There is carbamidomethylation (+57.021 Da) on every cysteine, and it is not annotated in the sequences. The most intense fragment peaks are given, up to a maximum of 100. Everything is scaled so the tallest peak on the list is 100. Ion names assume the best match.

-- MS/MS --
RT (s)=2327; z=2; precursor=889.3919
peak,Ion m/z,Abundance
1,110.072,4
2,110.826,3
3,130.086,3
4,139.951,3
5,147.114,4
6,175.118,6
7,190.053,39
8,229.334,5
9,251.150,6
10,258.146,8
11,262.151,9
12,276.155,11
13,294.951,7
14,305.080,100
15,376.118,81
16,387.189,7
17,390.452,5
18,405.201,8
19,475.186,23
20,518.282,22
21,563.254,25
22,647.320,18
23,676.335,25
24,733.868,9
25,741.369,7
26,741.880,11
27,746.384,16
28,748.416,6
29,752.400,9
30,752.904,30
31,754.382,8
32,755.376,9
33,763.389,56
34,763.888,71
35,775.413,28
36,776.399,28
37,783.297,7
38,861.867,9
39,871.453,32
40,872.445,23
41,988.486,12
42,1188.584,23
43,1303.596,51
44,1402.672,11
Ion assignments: 130.086 [y1-NH3], 147.114 [y1], 190.053 [b1], 258.146 [y2-H2O], 276.155 [y2], 305.080 [b2], 376.118 [b3], 387.189 [y3-H2O], 405.201 [y3], 475.186 [b4], 518.282 [y4], 647.320 [y5], 746.384 [y6], 988.486 [y8], 1188.584 [y10], 1303.596 [y11], 1402.672 [y12]
Interpretation: (+42.01)-M(+15.99)DAVDAENQVELEEK (confidence 0.99)
Modified residues: acetylation on the N-terminus and oxidation on M1
Elemental formula: C72H116N18O32S
Monoisotopic mass: 1776.7724 Da
Error: -1.8 ppm
Bond coverage: 12 of 14
From protein: Short coiled-coil protein (SCOC, Q9UIL1)

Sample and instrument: This one is from Homo sapiens. Tandem mass spectra were obtained by HCD.